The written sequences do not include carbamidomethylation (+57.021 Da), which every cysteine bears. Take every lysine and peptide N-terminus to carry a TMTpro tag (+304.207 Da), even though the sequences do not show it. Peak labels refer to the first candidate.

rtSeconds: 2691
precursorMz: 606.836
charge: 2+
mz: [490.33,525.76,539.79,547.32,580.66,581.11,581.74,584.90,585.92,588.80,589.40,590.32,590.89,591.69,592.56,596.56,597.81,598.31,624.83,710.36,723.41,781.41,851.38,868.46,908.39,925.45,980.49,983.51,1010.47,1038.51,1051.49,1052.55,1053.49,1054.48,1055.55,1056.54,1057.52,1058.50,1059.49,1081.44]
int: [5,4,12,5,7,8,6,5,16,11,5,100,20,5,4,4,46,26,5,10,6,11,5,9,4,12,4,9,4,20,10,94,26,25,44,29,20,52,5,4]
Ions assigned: 723.41 is y7, 490.33 is b2, 547.32 is b3, 710.36 is b4, 781.41 is b5, 868.46 is b6, 925.45 is b7, 1038.51 is b8, 908.39 is b7-17, 1010.47 is a8, 597.81 is p-18^2
Suggested sequence: GQGYASGLR
How sure: almost certain
Modified residues: only the fixed ones
Calculated monoisotopic mass: 1211.6583 Da
Cleavages seen: 7 of 8
Measured neutral mass: 1211.657 Da
Specificity: one end was not made by the enzyme
Order taken from the database: G1-Q2

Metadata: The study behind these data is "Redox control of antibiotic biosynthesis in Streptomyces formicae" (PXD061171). Sample organism: Streptomyces formicae. Experimental condition: material: whole-cell biomass; medium: SFM agar; time: 5 days growth. Proteins were proteolysed with trypsin. Spectra from Orbitrap Eclipse, fragmentation method CID. Expect fragment mass errors of up to 0.5 m/z.